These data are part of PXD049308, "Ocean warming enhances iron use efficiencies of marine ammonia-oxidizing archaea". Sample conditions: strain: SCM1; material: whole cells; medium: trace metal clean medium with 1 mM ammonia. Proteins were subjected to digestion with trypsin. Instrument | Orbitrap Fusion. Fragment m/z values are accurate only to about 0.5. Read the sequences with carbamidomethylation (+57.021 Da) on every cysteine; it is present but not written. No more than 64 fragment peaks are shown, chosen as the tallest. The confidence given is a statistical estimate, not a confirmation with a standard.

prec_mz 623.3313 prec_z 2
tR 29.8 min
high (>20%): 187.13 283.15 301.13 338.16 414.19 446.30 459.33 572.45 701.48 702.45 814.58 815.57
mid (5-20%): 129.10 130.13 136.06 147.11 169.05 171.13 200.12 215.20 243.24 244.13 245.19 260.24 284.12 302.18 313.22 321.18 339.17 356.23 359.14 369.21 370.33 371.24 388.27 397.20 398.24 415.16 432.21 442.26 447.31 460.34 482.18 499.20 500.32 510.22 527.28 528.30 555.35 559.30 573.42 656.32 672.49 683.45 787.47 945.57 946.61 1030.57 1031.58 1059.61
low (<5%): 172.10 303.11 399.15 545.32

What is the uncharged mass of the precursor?
(m/z − 1.00728) × 2 = 1244.648 Da.

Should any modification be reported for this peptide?
No, nothing to report.

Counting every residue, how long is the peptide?
11 residues.

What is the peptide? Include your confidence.
EGNMLEIAQIK [very high]

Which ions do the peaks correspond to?
m/z 129.10: y1-H2O
m/z 147.11: y1
m/z 169.05: b2-H2O
m/z 187.13: b2
m/z 243.24: y2-NH3
m/z 260.24: y2
m/z 283.15: b3-H2O
m/z 301.13: b3
m/z 370.33: y3-H2O
m/z 371.24: y3-NH3
m/z 388.27: y3
m/z 414.19: b4-H2O
m/z 432.21: b4
m/z 442.26: y4-NH3
m/z 459.33: y4
m/z 460.34: y4+i
m/z 527.28: b5-H2O
m/z 545.32: b5
m/z 555.35: y5-NH3
m/z 572.45: y5
m/z 573.42: y5+i
m/z 656.32: b6-H2O
m/z 683.45: y6-H2O
m/z 701.48: y6
m/z 702.45: y6+i
m/z 787.47: b7
m/z 814.58: y7
m/z 815.57: y7+i
m/z 945.57: y8
m/z 946.61: y8+i
m/z 1059.61: y9

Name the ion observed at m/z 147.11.
The identity of the m/z 147.11 peak is y1: the last residue (K), charge 1+.

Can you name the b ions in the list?
b2, b3, b4, b5 and b7.